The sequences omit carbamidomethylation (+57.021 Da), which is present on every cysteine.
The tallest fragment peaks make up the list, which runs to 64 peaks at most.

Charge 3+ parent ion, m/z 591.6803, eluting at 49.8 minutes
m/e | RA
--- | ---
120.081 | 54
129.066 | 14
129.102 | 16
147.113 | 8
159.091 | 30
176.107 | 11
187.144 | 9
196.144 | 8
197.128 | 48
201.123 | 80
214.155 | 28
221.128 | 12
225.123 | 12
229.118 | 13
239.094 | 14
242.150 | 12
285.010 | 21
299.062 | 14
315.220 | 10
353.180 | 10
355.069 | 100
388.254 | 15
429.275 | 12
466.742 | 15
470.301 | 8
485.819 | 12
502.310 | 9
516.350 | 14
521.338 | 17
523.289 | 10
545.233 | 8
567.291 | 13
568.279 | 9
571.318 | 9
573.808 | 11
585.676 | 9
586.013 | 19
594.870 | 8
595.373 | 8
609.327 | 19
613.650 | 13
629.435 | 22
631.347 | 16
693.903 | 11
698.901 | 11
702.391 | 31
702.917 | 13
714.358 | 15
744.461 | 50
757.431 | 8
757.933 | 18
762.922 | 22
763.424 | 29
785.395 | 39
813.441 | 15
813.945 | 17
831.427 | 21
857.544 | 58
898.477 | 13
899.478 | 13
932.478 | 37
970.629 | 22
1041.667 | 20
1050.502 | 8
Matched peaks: 120.081 imm(F), 129.102 y1-H2O, 147.113 y1, 201.123 int. LD-CO, 214.155 a2, 225.123 b2-NH3, 229.118 int. LD, 242.150 b2, 315.220 y5++, 353.180 b3-NH3, 388.254 y3, 429.275 y7++, 485.819 y8++, 516.350 y4, 521.338 y9++, 567.291 b5-H2O, 585.676 precursor-H2O+++, 594.870 y10++, 595.373 y10++ M+1, 629.435 y5, 693.903 y12-NH3++, 714.358 b6-H2O, 744.461 y6, 757.933 y13-NH3++, 785.395 b7-H2O, 857.544 y7, 898.477 b8-H2O, 899.478 b8-H2O M+1, 970.629 y8, 1041.667 y9
Leading candidate: QIQNTFAILDLKLQK [99%]
Bond coverage: 10 of 14
Protein match: Uncharacterized protein C8orf74 (C8orf74, Q6P047)
Protein positions: 240-254
Organism: Homo sapiens
Neutral mass: 1772.019 Da

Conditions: Sample origin: Homo sapiens. Digestion of the proteins employed trypsin. Precursor fragmentation: HCD.